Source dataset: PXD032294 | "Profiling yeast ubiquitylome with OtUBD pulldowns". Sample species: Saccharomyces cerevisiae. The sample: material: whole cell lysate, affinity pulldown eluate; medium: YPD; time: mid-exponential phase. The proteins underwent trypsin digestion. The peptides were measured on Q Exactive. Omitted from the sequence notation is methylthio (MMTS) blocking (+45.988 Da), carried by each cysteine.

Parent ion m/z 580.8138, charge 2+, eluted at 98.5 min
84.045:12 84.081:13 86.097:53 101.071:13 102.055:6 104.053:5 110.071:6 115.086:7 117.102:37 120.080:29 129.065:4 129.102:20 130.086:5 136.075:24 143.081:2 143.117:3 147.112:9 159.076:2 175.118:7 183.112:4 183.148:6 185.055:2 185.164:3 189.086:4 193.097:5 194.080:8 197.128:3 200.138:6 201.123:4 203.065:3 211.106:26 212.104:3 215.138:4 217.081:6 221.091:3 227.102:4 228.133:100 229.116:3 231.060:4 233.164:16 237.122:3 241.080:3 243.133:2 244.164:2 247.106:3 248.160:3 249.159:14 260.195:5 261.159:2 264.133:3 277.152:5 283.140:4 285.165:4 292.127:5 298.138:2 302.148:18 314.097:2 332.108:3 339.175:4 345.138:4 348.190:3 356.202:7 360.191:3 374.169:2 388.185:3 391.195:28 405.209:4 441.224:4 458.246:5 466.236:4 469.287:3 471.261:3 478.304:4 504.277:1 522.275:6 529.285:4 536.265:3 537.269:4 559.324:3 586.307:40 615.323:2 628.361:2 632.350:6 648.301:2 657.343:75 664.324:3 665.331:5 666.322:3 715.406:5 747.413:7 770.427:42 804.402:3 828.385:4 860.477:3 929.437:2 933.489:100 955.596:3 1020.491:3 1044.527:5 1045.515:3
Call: VQYIAGARPW
Confidence: 0.99
Calculated mass: 1159.6138 Da
Precursor error: -0.7 ppm
Share of listed intensity explained: 62%
Bond coverage: 7 of 9
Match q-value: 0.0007
Protein's organism: Saccharomyces cerevisiae
Measured neutral mass: 1159.613 Da
Annotated peaks: 84.045 immonium Q-NH3 | 86.097 immonium L/I | 101.071 immonium Q | 129.065 int(AG) | 136.075 immonium Y | 200.138 a2 | 211.106 b2-NH3 | 228.133 b2 | 249.159 int(YI-CO) | 264.133 int(QY-CO) | 277.152 int(YI) | 285.165 int(GAR) | 292.127 int(QY) | 302.148 y2 | 348.190 int(YIA) | 356.202 int(AGAR) | 374.169 b3-NH3 | 391.195 b3 | 405.209 int(QYI) | 441.224 y3-NH3 | 458.246 y3 | 504.277 b4 | 529.285 y4 | 586.307 y5 | 657.343 y6 | 770.427 y7 | 933.489 y8 | 1044.527 y9-NH3